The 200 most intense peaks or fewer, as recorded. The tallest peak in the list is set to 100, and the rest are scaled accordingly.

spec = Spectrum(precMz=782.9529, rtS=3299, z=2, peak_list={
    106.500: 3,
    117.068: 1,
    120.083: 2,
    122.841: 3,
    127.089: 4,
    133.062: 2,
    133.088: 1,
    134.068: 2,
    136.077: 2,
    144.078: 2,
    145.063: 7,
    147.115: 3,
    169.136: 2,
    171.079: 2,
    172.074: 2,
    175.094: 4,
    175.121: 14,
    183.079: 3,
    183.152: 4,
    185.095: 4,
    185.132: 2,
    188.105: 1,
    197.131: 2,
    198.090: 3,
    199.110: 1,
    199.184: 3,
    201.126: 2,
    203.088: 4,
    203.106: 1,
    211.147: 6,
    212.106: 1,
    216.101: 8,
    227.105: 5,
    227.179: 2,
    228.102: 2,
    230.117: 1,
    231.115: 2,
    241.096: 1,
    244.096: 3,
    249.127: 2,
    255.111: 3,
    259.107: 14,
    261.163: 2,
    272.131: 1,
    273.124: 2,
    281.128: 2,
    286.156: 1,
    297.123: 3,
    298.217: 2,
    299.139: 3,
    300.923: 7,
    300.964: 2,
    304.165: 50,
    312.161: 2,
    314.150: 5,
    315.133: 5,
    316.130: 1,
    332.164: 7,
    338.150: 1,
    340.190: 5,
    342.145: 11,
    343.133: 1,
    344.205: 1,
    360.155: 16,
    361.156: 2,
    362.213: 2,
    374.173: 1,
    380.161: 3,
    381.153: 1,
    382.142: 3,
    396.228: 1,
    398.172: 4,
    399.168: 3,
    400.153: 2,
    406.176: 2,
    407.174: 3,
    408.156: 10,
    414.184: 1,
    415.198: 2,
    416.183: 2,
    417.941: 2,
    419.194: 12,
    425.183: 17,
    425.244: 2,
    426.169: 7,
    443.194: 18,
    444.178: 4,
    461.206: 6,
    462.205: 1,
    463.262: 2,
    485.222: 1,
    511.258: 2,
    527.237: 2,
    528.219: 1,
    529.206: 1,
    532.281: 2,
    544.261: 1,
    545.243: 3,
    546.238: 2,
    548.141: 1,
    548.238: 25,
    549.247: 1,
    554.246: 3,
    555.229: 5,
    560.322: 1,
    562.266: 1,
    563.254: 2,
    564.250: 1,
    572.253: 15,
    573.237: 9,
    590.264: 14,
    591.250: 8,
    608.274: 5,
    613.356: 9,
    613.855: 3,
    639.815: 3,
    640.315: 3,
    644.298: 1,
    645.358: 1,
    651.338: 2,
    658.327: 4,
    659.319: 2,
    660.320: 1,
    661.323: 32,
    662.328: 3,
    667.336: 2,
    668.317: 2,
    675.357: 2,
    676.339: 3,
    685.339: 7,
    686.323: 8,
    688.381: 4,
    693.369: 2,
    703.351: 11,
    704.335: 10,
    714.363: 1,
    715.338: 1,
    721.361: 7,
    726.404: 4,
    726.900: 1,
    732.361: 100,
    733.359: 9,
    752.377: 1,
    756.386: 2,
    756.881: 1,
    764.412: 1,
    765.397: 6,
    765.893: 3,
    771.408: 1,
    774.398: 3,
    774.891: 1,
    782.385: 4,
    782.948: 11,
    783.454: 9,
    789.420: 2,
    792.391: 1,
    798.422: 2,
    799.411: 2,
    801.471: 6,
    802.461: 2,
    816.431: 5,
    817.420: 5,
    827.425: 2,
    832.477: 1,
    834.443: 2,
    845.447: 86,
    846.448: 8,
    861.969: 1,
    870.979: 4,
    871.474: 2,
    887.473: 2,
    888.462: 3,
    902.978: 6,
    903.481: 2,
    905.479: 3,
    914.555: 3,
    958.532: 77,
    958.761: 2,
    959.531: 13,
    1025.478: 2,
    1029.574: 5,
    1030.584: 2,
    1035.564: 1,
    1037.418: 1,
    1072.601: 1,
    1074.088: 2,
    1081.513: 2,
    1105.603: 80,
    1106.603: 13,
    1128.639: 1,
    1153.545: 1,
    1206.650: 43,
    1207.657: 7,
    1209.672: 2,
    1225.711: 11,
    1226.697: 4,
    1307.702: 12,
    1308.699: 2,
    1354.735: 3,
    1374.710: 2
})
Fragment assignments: 175.12 (y1 +R), 560.32 (y5), 688.38 (y6 +Q), 801.47 (y7 +L), 914.56 (y8 +I), 1029.57 (y9 +D), 1128.64 (y10 +V), 1225.71 (y11 +P), 613.36 (y11++), 1354.74 (y12 +E), 726.40 (y13++ +P), 211.15 (b2 +LP), 340.19 (b3 +E), 651.34 (b6 +PVD), 183.15 (a2), 782.95 (prec++), 613.86 (y11++ iso1), 726.90 (y13++ iso1), 783.45 (prec++ iso1), 1030.58 (y9 iso1)
Top candidate: LPEPVDILQQSAVR, 90%
PTMs: none | Elemental formula: C69H117N19O22 | Monoisotopic mass: 1563.8621 Da | Bond coverage: 10 of 13 | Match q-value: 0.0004 | Observed mass: 1563.891 Da | Order not fixed by the main ion series: Q10-V13
Likely also present: SGNTTFLIAIEDER, charge 2, m/z 783.41; its peaks: 145.06 (b2), 259.11 (b3), 304.17 (y2), 360.16 (b4), 419.19 (y3), 461.21 (b5), 548.24 (y4), 608.27 (b6), 661.32 (y5), 721.36 (b7), 732.36 (y6), 834.44 (b8), 845.45 (y7), 905.48 (b9), 958.53 (y8), 1105.60 (y9), 1206.65 (y10), 1307.70 (y11)

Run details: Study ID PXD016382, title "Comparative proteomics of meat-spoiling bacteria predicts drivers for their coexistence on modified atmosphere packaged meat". The sample: material: bacterial cells; medium: meat simulation medium; time: exponential growth phase. The digest was prepared with trypsin. Spectra from Q Exactive HF-X, fragmentation method HCD.